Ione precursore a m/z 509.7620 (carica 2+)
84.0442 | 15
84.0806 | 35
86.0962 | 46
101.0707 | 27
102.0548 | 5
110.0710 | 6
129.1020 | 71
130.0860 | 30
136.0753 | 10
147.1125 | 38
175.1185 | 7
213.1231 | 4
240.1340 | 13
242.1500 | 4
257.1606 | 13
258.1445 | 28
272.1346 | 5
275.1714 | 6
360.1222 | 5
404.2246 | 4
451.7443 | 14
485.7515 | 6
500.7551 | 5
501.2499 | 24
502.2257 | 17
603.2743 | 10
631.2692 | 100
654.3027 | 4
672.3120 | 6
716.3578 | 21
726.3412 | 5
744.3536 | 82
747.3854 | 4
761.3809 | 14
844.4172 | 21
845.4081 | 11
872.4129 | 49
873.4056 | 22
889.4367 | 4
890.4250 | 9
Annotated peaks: 147.1125: y1+ +K, 275.1714: y2+ +Q, 890.4250: y6+, 631.2692: b4+, 744.3536: b5+ +L, 872.4129: b6+ +Q, 129.1020: y1-H2O+, 130.0860: y1-NH3+, 257.1606: y2-H2O+, 258.1445: y2-NH3+, 726.3412: b5-H2O+, 603.2743: a4+, 716.3578: a5+, 844.4172: a6+, 500.7551: prec-H2O++, 501.2499: prec-NH3++, 242.1500: internal-LQ, 84.0442: immonium Q-NH3, 84.0806: immonium K-NH3, 86.0962: immonium L/I, 101.0707: immonium Q, 136.0753: immonium Y, 845.4081: a6+ 13C, 873.4056: b6+ 13C
Leading candidate: KY(ph)MKLQK, 99%
PTMs: phosphorylation on Y2; Explained intensity: 85%; Order not shown by the fragments: Y2-K4

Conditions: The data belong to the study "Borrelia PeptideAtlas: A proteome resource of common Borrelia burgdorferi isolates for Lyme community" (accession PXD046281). Sample organism: Borreliella burgdorferi. Recorded for this sample: run type: fraction series; strain: B31-5A4; extract: total proteome, high pH reversed-phase fractionation; fraction: fraction 1.